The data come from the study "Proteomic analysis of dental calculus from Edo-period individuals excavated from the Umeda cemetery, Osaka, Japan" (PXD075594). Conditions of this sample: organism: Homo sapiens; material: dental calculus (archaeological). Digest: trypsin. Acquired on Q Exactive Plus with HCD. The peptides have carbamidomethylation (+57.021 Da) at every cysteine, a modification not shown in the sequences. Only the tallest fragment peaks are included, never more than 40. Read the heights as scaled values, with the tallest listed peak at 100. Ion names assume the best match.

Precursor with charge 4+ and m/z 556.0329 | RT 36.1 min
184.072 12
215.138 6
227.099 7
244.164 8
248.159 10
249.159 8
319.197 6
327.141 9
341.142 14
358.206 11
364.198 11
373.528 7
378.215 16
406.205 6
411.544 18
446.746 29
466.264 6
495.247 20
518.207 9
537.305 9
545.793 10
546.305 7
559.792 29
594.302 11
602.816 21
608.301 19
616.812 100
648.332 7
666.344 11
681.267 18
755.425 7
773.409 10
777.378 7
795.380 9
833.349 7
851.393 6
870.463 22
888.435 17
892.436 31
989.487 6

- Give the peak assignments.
  248.159: y2+, 319.197: y3+, 341.142: int. PEN, 373.528: b9+++, 378.215: b6++, 411.544: b10+++, 446.746: b7++, 466.264: y4+, 495.247: y9++, 537.305: y5+, 559.792: b9++, 608.301: b10-NH3++, 616.812: b10++, 648.332: y6-H2O+, 666.344: y6+, 755.425: b6+, 777.378: y7-H2O+, 795.380: y7+, 892.436: y8+, 989.487: y9+

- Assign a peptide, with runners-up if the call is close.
  SRQNLRHPENPPEEAFATK, probability 99%

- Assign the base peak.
  At m/z 616.812 the ion is b10++, which denotes the first 10 residues (SRQNLRHPEN), charge 2+.